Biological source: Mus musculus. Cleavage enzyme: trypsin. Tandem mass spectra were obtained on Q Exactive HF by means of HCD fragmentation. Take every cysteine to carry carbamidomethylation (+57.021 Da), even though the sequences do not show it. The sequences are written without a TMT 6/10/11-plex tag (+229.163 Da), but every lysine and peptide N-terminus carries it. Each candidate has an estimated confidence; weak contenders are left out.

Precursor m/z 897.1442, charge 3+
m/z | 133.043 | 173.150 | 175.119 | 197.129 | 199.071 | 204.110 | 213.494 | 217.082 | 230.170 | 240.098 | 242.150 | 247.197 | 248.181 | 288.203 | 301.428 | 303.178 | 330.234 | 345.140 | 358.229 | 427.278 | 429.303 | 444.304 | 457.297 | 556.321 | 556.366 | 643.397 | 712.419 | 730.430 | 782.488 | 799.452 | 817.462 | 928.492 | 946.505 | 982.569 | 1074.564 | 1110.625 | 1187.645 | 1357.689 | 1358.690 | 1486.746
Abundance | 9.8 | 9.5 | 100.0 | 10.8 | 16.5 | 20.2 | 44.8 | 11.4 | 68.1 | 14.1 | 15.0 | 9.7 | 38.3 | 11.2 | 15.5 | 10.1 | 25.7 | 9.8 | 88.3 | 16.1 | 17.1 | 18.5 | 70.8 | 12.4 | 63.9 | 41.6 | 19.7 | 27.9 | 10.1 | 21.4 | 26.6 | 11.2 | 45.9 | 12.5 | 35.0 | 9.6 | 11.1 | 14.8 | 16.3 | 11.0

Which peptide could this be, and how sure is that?
1. QVVSSSEQLQSCQAEIIELRR (very high)

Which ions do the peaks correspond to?
133.04 [imm. C(cam)], 175.12 [y1], 199.07 [int. SE-H2O], 217.08 [int. SE], 230.17 [cleaved tag], 242.15 [int. QL], 330.23 [a1], 345.14 [int. SEQ], 358.23 [b1], 427.28 [y3-NH3], 429.30 [a2], 444.30 [y3], 457.30 [b2], 556.32 [y4-NH3], 556.37 [b3], 643.40 [b4], 712.42 [b5-H2O], 730.43 [b5], 782.49 [y6-NH3], 799.45 [b6-H2O], 817.46 [b6], 928.49 [b7-H2O], 946.51 [b7], 982.57 [y8-NH3], 1074.56 [b8], 1110.63 [y9-NH3], 1187.65 [b9], 1357.69 [y11-NH3], 1358.69 [y11-NH3+i]

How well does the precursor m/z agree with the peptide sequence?
A theoretical m/z of 897.1429 puts the error at +1.5 ppm.

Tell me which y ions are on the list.
y1 and y3.

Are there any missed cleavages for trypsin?
missed=1; after R20.